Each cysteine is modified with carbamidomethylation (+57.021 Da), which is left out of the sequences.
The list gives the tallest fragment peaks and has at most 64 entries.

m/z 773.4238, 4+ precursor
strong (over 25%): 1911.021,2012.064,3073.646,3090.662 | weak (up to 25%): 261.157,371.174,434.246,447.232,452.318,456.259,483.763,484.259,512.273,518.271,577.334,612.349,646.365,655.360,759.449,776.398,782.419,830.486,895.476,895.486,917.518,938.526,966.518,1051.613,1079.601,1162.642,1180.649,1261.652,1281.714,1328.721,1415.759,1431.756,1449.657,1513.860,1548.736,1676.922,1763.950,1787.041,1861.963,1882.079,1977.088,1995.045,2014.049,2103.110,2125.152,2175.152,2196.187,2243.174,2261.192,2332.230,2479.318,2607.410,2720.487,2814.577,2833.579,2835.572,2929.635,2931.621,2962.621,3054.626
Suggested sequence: CPLLKPWALTFSYGRALQASALKAWGGK
Confidence: 99%
Modifications: only the fixed ones | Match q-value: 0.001 | Observed mass: 3089.666 Da | Residues whose order the peaks leave open: C1-P2, P6-W7, G14-R15, L17-Q18, G26-K28
Assignments:
261.157 y3
371.174 b3
434.246 y13+++
447.232 y4
456.259 a4
483.763 b8++
484.259 b4
518.271 y5
612.349 b5
646.365 y6
655.360 b11-H2O++
759.449 y7
830.486 y8
895.486 b7
917.518 y9
938.526 a8
966.518 b8
1051.613 a9
1079.601 b9
1162.642 b10-H2O
1180.649 b10
1415.759 b25++
1513.860 y15
1676.922 y16
1763.950 y17
1861.963 b16
1911.021 y18
1995.045 y19-NH3
2012.064 y19
2103.110 b18
2125.152 y20
2196.187 y21
2243.174 b20-H2O
2261.192 b20
2332.230 b21
2479.318 y23
2607.410 y24
2720.487 y25
2833.579 y26
3090.662 prec

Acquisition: The sample under study is from Mus musculus. The sample: treatment: proximity-dependent biotinylation of Lima1 interactors; extract: anti-biotin antibody enrichment of biotinylated peptides. The digestion used trypsin. Tandem mass spectra were obtained on timsTOF Pro. Fragment peaks have been charge-reduced to 1+ wherever their charge could be determined.